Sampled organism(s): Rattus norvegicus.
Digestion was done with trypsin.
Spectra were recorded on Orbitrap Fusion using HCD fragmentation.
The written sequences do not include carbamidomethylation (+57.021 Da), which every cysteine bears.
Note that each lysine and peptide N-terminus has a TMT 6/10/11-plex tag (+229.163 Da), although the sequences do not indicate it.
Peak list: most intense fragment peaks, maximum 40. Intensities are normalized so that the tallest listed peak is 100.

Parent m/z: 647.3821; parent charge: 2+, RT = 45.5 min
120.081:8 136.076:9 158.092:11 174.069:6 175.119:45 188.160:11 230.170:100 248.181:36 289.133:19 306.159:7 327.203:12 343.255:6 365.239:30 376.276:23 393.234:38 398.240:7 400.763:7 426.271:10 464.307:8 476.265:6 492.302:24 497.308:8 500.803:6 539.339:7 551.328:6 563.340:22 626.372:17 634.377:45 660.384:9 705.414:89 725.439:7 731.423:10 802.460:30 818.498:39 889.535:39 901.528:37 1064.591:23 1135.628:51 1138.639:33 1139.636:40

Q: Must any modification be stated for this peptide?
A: Negative.

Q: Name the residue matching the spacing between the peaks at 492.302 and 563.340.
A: The residue mass of alanine (A) is 71.037, which matches the gap of 71.038.

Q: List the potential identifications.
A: YVAAALAVMR
Assignment confidence: very strong, 99%

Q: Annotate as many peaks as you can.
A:
136.076: imm. Y
158.092: y1-NH3
175.119: y1
230.170: cleaved tag
289.133: y2-NH3
306.159: y2
327.203: int AAAL
365.239: a1
393.234: b1
464.307: a2
476.265: y4
492.302: b2
563.340: b3
634.377: b4
660.384: y6
705.414: b5
731.423: y7
802.460: y8
818.498: b6
889.535: b7
901.528: y9

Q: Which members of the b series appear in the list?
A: b1, b2, b3, b4, b5, b6 and b7.

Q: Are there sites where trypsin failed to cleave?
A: There are none.

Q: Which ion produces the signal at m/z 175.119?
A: The annotation at m/z 175.119 is y1, which stands for the last residue (R), charge 1+.

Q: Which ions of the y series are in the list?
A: y1, y2, y4, y6, y7, y8 and y9.